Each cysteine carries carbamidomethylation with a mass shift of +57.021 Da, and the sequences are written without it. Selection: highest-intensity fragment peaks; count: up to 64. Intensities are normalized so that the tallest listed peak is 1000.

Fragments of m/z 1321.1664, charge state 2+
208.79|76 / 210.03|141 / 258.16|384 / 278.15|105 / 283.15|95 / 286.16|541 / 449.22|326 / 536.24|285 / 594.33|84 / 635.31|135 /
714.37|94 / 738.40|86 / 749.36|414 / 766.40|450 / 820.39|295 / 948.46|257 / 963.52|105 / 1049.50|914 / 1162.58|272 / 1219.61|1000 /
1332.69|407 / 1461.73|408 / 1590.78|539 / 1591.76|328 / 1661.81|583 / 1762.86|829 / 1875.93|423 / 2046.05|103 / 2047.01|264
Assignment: WVYFGLLTAEELGITQANVEEMK [99%]
PTMs: none
Matched intensity: 88%
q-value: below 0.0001
Assigned peaks: 258.16 [a2] | 278.15 [y2] | 286.16 [b2] | 449.22 [b3] | 536.24 [y4] | 635.31 [y5] | 738.40 [a6] | 749.36 [y6] | 766.40 [b6] | 820.39 [y7] | 948.46 [y8] | 1049.50 [y9] | 1162.58 [y10] | 1219.61 [y11] | 1332.69 [y12] | 1461.73 [y13] | 1590.78 [y14] | 1661.81 [y15] | 1762.86 [y16] | 1875.93 [y17] | 2046.05 [y19]

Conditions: Proteins were proteolysed with trypsin. The measurements were made on Q Exactive.